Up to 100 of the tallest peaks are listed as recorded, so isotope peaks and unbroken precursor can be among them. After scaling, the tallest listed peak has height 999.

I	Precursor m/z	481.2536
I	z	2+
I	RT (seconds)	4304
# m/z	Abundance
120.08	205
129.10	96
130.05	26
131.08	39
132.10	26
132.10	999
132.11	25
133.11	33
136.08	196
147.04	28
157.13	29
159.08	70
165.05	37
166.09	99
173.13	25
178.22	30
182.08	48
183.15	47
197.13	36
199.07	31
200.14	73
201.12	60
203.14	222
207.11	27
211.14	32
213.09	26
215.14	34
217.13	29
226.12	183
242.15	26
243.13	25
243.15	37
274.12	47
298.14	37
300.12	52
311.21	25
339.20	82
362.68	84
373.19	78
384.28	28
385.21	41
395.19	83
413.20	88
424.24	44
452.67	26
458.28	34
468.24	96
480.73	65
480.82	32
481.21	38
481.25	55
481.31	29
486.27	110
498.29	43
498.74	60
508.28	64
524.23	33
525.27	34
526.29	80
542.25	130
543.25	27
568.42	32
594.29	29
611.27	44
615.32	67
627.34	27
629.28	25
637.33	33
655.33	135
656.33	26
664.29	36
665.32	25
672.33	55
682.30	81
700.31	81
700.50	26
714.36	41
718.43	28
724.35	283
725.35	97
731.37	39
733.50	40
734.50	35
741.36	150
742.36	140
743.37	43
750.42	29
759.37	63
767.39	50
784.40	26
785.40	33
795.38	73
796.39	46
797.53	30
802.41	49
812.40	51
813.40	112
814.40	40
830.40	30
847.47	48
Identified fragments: 132.10 is y1 +L; 203.14 is y2 +A; 373.19 is b3 +FPQ; 486.27 is b4 +I; 615.32 is b5 +E; 672.33 is b6 +G; 759.37 is b7 +S; 741.36 is b7-H2O; 812.40 is b8-H2O; 217.13 is a2; 458.28 is a4; 731.37 is a7; 339.20 is PQI internal; 468.24 is PQIE internal; 525.27 is PQIEG internal; 120.08 is imm(F); 133.11 is y1 iso1; 742.36 is b7-H2O iso1; 743.37 is b7-H2O iso2
ID: FPQIEGSAL [99%]
Formula: C44H68N10O14 | Mass error: +1.0 ppm | Share of listed intensity explained: 37% | Cleavages seen: 6 of 8 | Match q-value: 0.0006 | Source protein: Cysteine protease ATG4C (ATG4C, Q96DT6) | Precursor neutral mass: 960.493 Da

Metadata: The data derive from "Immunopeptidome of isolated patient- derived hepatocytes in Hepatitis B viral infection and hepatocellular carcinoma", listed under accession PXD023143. Material from Homo sapiens was analysed. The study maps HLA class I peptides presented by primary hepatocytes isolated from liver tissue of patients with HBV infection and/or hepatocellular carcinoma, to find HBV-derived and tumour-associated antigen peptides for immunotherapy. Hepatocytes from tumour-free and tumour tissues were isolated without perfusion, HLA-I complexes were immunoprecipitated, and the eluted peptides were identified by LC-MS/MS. Experimental condition: extract: HLA-I bound peptides (immunoprecipitation). The workflow contained no protease digestion step. The mass spectrometer used was Orbitrap Fusion Lumos, with HCD as the fragmentation method.